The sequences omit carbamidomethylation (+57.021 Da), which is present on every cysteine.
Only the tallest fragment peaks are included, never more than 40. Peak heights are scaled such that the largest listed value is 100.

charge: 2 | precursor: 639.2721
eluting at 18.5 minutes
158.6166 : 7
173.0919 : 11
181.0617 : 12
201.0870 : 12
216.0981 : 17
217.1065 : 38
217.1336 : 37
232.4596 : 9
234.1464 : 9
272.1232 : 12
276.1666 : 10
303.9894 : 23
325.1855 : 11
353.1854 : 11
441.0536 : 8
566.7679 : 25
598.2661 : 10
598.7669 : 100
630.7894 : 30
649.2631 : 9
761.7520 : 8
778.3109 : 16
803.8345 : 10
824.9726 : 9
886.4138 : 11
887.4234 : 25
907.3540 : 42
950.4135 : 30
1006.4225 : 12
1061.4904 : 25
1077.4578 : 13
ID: EAAVEEEEDEK
Est. probability: 0.99
Elemental formula: C51H80N12O26
Bonds covered: 5 of 10
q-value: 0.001
Protein: Endoplasmin (HSP90B1, Q95M18)
Location: 309-319
Species: Bos taurus
Peak identities:
649.26,y5
778.31,y6
907.35,y7
1006.42,y8
1077.46,y9
201.09,b2
272.12,b3
353.19,b4-H2O
173.09,a2

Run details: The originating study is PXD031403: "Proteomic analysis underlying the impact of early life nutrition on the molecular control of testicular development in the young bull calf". The sample was prepared from Bos taurus. Protein cleavage by trypsin. Measured on Q Exactive (HCD).